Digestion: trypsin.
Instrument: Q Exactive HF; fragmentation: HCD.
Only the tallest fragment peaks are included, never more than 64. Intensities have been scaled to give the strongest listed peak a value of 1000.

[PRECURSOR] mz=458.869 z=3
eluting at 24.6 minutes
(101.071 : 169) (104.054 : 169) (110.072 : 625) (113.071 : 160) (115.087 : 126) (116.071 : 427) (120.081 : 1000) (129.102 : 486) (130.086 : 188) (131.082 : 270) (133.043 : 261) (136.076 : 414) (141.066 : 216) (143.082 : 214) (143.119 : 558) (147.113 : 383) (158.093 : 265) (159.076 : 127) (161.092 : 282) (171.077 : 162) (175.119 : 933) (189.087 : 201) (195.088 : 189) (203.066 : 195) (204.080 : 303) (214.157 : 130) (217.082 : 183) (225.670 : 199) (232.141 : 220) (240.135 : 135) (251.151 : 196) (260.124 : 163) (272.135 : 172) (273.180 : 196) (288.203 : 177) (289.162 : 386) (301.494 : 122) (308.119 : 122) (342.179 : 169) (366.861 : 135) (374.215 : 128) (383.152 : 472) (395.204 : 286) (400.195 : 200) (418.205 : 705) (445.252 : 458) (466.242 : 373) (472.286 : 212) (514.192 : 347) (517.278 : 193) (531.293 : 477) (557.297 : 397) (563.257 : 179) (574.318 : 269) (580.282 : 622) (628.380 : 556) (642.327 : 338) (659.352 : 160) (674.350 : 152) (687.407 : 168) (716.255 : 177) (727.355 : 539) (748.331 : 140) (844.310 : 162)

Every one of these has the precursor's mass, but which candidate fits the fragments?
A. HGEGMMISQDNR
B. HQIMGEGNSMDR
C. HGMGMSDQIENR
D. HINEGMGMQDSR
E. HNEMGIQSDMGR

Pick C, HGMGMSDQIENR. The counts of b and y ions that match are 3 for A, 1 for B, 10 for C, 2 for D and 2 for E.

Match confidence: 0.99
Ions assigned: imm(Q) (101.071), imm(M) (104.054), imm(H) (110.072), y1-NH3+ (158.093), y1+ (175.119), b2+ (195.088), y2-NH3+ (272.135), y2+ (289.162), b3-H2O+ (308.119), b4+ (383.152), y3-H2O+ (400.195), y3+ (418.205), b5+ (514.192), y4+ (531.293), y5-NH3+ (642.327), y5+ (659.352), b7+ (716.255), b8+ (844.310)